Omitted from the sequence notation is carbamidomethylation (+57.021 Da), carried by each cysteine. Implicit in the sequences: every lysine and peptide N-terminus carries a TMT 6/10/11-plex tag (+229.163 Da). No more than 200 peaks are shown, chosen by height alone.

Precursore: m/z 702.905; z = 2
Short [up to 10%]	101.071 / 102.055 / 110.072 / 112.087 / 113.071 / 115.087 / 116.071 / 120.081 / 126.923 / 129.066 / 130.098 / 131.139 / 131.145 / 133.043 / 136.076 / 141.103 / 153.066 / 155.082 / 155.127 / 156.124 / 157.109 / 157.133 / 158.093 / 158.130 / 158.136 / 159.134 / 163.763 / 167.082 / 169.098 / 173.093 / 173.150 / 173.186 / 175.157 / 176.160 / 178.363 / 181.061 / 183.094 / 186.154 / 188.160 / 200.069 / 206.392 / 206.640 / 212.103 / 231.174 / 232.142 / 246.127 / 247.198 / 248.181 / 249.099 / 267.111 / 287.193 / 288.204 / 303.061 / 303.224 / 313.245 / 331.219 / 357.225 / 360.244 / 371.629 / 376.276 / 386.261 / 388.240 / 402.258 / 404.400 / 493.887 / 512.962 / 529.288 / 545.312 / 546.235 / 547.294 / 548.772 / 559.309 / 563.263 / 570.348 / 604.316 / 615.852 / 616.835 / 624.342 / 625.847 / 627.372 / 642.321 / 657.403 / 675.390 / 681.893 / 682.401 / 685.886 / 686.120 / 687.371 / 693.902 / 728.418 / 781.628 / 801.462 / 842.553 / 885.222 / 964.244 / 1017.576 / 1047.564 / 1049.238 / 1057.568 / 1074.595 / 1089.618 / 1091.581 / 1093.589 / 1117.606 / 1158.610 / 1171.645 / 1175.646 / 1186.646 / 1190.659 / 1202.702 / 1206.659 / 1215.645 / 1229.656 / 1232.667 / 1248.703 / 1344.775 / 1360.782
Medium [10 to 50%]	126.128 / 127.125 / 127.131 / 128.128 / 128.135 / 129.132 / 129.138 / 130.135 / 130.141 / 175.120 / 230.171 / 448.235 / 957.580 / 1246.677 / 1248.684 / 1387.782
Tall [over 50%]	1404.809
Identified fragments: y1 +R 175.120, y2 +L 288.204, y3 +C 448.235, y4 +D 563.263, y6 +PK 1017.576, y7 +G 1074.595, b1 +T 331.219, b2 +G 388.240, b4 +PK 842.553, b5 +D 957.580, b6 +C 1117.606, b6++ 559.309, b7++ +L 615.852, y1-H2O 157.109, y1-NH3 158.093, y4-NH3 546.235, y7-NH3 1057.568, y7-NH3++ 529.288, a1 303.224, a2 360.244, a6 1089.618, parent-H2O++ 693.902, parent 1404.809, int PKD 570.348, int GPKD 627.372, imm(R-NH3) 112.087, imm(C(cam)) 133.043, cleaved tag 230.171, reporter 126.128, reporter 127.125, reporter 127.131, reporter 128.128, reporter 128.135, reporter 129.132, reporter 129.138, reporter 130.135, reporter 130.141, reporter 131.139, reporter 131.145, cleaved tag isotope 231.174
Proposed peptides:
#1 TGPKDCLR (99%)
Modified residues: only the fixed ones | Calculated mass: 1403.7961 Da | Matched intensity: 74% | Bonds covered: 6 of 7 | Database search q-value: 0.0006 | Source protein: Signal transducing adapter molecule 1 (STAM, Q92783) | Organism: Homo sapiens | Precursor neutral mass: 1403.795 Da | Residues the ladder does not order: P3-K4

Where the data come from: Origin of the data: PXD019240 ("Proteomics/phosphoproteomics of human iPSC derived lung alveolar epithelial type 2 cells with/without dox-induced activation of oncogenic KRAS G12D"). Sample source (organism): Homo sapiens. Sample conditions: strain: iPSC line with NKX2-1 GFP and SFTPC tdTomato reporters; material: iPSC-derived alveolar epithelial type 2 cells; genotype: doxycycline-inducible KRAS G12D in AAVS1; extract: whole proteome; tmt mix: doxycycline vs vehicle. Peptides were produced with trypsin as the protease. Instrument: Q Exactive HF-X. Note that fragments of known charge are reported as if singly charged.